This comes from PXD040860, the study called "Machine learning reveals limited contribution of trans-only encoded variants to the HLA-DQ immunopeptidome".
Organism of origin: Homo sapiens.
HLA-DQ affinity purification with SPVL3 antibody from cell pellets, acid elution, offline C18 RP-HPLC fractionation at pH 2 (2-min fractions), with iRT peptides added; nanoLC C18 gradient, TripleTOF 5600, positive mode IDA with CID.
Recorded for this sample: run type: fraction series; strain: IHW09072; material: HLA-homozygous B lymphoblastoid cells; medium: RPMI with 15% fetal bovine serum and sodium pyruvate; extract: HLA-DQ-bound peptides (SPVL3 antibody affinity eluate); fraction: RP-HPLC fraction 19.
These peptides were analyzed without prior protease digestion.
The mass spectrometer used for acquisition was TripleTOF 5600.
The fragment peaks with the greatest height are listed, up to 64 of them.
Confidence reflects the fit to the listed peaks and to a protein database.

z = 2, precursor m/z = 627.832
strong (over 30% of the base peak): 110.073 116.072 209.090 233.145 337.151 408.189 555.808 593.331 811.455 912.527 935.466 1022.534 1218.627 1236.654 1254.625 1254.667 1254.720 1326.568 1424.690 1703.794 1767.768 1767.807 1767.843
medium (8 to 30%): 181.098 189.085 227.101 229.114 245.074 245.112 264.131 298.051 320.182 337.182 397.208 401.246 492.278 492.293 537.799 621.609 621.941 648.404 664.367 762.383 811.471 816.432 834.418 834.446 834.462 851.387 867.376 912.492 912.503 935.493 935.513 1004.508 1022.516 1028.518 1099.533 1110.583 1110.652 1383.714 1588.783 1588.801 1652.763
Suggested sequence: SGPTTYKVTSTL (confidence 99%)
Mods: none; Chemical formula: C55H91N13O20; Precursor neutral mass: 1253.649 Da
Fragment annotation: precursor 1254.667, y2 233.145, y10^2 555.808, y7 811.455, b10-H2O 1004.508, y8 912.503, b9 935.493, b8-H2O 816.432, y6 648.404, y10 1110.583, b10 1022.516, b8 834.446, y3 320.182